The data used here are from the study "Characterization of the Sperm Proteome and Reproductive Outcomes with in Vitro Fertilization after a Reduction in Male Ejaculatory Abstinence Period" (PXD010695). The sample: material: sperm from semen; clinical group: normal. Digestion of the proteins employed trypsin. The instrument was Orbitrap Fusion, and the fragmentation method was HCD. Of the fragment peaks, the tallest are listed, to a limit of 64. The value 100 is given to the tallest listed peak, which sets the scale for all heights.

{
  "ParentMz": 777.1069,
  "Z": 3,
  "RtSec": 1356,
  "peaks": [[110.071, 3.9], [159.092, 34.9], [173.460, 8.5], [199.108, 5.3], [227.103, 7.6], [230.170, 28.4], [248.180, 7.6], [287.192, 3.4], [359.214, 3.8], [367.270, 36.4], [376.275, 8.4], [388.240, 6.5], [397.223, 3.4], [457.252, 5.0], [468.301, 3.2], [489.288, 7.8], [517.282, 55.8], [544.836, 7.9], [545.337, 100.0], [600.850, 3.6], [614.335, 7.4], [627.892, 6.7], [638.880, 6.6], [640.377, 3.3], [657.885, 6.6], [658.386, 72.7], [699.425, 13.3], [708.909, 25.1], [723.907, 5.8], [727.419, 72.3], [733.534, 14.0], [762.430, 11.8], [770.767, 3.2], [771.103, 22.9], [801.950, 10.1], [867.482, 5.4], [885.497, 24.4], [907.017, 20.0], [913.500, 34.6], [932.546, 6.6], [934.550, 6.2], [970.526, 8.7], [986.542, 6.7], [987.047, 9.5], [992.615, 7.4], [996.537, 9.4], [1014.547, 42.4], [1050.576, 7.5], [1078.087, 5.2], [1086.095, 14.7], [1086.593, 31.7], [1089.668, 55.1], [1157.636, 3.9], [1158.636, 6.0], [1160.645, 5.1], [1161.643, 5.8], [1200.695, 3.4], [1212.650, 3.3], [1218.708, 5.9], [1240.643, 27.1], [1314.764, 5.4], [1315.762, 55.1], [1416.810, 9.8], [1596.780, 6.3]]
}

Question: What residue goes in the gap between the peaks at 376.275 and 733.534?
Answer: The gap equals 357.259 and corresponds to lysine (K) with a TMT 6/10/11-plex tag, which has a residue mass of 357.258.

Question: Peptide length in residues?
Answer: 15 residues long.

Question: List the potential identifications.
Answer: (+229.16)-GTEPLWTPEPGSDK(+229.16)K(+229.16) 0.99

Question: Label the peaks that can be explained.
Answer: 159.09 immonium W | 199.11 internal-TP | 227.10 internal-EP | 230.17 intact tag | 287.19 b(1) | 367.27 y(2)^2 | 376.28 y(1) | 388.24 b(2) | 397.22 internal-PLW | 468.30 y(4)^2 | 489.29 a(3) | 517.28 b(3) | 545.34 y(6)^2 | 600.85 y(7)-18^2 | 614.34 b(4) | 658.39 y(8)^2 | 699.43 a(5) | 708.91 y(9)^2 | 727.42 b(5) | 733.53 y(2) | 771.10 parent-18^3 | 801.95 y(10)^2 | 907.02 y(12)^2 | 913.50 b(6) | 992.62 y(5) | 996.54 b(7)-18 | 1014.55 b(7) | 1089.67 y(6) | 1200.70 y(7)-18 | 1212.65 a(9) | 1218.71 y(7) | 1240.64 b(9) | 1315.76 y(8) | 1416.81 y(9) | 1596.78 b(13)

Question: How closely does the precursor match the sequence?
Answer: Using the theoretical m/z of 777.1051, one obtains an error of +2.3 ppm.

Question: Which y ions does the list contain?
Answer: y1, y2, y4, y5, y6, y7, y8, y9, y10 and y12.